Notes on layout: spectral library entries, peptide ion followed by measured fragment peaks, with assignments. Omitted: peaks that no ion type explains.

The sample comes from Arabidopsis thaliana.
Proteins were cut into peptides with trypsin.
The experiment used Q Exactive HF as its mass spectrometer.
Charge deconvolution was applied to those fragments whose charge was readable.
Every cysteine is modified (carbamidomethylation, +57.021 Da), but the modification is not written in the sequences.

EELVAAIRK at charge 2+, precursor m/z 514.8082
72.081 20 Imm-V
84.045 3 Imm-E-18
84.081 19 Imm-K-17
86.097 47 Imm-L/I
101.108 2 Imm-K
102.055 6 a1
129.102 30 y1-18
147.112 5 y1
185.165 13 internal LV-28
213.160 8 internal LV
231.097 23 a2
241.082 17 b2-18
259.092 58 b2
279.689 2 y5^2+
303.213 5 y2
329.224 12 y6^2+
354.166 23 b3-18
372.177 24 b3
416.299 8 y3
441.279 2 y8-18^2+
450.287 5 y8^2+
453.233 7 b4-18
487.335 24 y4
524.267 2 b5-18
541.345 2 y5-17
558.372 100 y5
657.441 50 y6
770.523 51 y7
Certainty: very strong

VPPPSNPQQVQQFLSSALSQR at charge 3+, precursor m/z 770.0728
169.134 8 a2
175.119 10 y1
197.128 11 b2
226.119 6 internal PQ
228.134 10 internal QV
257.124 18 internal QQ
303.177 5 y2
356.193 10 internal QQV
390.210 22 y3
493.242 5 internal PPPSN
503.292 21 y4
559.803 5 y10-18^2+
574.333 16 y5
592.309 28 b6
623.831 6 y11-18^2+
661.364 37 y6
731.362 5 y7-17
748.394 100 y7
817.421 37 b8
861.478 65 y8
945.478 87 b9
950.492 13 y17-18^2+
1008.547 47 y9
1044.547 74 b10
1172.607 36 b11
1247.634 5 y11-17
1264.661 19 y11
1300.663 46 b12
1447.725 41 b13
2112.084 12 y19
Certainty: very strong

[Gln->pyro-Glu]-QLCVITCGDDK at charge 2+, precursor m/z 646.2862
129.102 4 y1-18
133.043 34 Imm-C(cam)
147.113 4 y1
197.128 5 a2
215.138 2 internal IT
225.123 5 b2
232.111 10 internal CV-28
260.106 5 internal CV
262.087 4 internal TC
262.139 11 y2
333.085 3 internal CGD
357.158 7 a3
385.153 100 b3
434.131 2 internal TCGD
434.189 13 y4
448.113 4 internal CGDD
456.227 9 a4
484.222 22 b4
525.224 1 y9-18^2+
534.230 2 y9^2+
577.197 2 y5-17
594.218 23 y5
597.306 2 b5
677.254 3 y6-18
695.266 74 y6
698.354 1 b6
790.338 4 y7-18
808.350 69 y7
907.419 19 y8
Certainty: very strong

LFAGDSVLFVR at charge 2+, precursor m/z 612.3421
86.097 41 Imm-L/I
120.081 54 Imm-F
175.119 10 y1
191.118 6 internal FA-28
219.113 6 internal FA
233.165 81 a2
244.093 1 internal AGD
261.160 49 b2
274.187 4 y2
332.197 5 b3
391.160 1 internal FAGD
421.256 6 y3
534.341 9 y4
720.440 18 y6
892.488 42 y8
963.526 100 y9
1110.592 10 y10
Certainty: very strong

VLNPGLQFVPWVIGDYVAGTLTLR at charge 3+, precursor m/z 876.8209
185.165 10 a2
213.160 12 b2
228.133 4 internal LN
256.144 13 internal PW-28
284.139 32 internal PW
286.139 10 internal IGD
288.203 5 y2
327.202 16 b3
336.117 6 internal GDY
383.207 32 internal VPW
389.251 11 y3
396.224 9 internal PGLQ
481.276 5 b5
496.293 5 internal PWVI
502.336 8 y4
543.294 8 internal PGLQF
577.336 4 b6-17
594.359 9 b6
603.383 13 y5
642.363 31 internal PGLQFV
660.404 83 y6
668.341 22 internal PWVIGD
705.392 4 b7-17
713.433 6 y7-18
722.425 8 b7
731.441 100 y7
830.511 38 y8
830.953 7 y15^2+
852.459 6 b8-17
869.488 24 b8
951.533 17 b9-17
968.558 85 b9
993.574 28 y9
1065.592 3 y19-18^2+
1065.608 9 b10
1108.599 31 y10
1147.614 4 y11-18
1165.620 92 y11
1251.689 28 b11
1278.703 47 y12
1333.730 4 b12-17
1350.757 26 b12
1377.769 10 y13
1660.901 14 y15
Certainty: very strong